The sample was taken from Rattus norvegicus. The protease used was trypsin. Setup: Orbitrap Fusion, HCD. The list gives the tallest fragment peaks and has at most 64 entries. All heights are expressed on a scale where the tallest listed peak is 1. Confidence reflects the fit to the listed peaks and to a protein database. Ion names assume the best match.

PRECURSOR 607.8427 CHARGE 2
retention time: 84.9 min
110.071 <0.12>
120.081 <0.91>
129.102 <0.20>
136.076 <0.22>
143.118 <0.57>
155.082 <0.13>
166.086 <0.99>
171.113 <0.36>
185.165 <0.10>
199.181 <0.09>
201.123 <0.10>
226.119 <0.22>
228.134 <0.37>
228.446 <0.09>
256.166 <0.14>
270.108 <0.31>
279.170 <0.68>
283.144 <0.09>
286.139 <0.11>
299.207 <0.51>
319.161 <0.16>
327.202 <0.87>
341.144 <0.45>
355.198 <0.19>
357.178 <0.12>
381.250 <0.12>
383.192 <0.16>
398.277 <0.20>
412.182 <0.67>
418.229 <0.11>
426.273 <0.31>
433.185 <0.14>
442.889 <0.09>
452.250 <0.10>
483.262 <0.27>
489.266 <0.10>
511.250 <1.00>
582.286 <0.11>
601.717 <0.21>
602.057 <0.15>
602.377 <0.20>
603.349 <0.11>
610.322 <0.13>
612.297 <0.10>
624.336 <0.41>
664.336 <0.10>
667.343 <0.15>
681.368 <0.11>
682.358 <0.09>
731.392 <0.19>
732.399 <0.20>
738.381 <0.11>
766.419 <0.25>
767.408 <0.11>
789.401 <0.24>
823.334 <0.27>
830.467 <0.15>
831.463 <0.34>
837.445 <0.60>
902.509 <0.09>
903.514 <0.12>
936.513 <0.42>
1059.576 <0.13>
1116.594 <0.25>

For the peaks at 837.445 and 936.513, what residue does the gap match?
The difference is 99.068, which corresponds to valine (V), residue mass 99.068.

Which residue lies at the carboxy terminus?
Phenylalanine, i.e. F.

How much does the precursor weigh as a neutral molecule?
A neutral mass of 1213.671 Da follows from (m/z − 1.00728) × 2.

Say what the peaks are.
- 166.086: y1 +F
- 279.170: y2 +L
- 171.113: b2 +AV
- 228.134: b3 +G
- 327.202: b4 +V
- 426.273: b5 +V
- 837.445: b9
- 936.513: b10 +V
- 143.118: a2
- 299.207: a4
- 398.277: a5
- 256.166: internal VGV
- 286.139: internal DAV
- 341.144: internal PQD
- 412.182: internal PQDA
- 511.250: internal PQDAV
- 624.336: internal PQDAVL
- 120.081: immonium F

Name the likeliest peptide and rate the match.
AVGVVPQDAVLF (confidence 0.99)

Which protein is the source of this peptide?
Iron-sulfur clusters transporter ABCB7, mitochondrial (Abcb7, Q704E8), residues 547 to 558.

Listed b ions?
b2, b3, b4, b5, b9 and b10.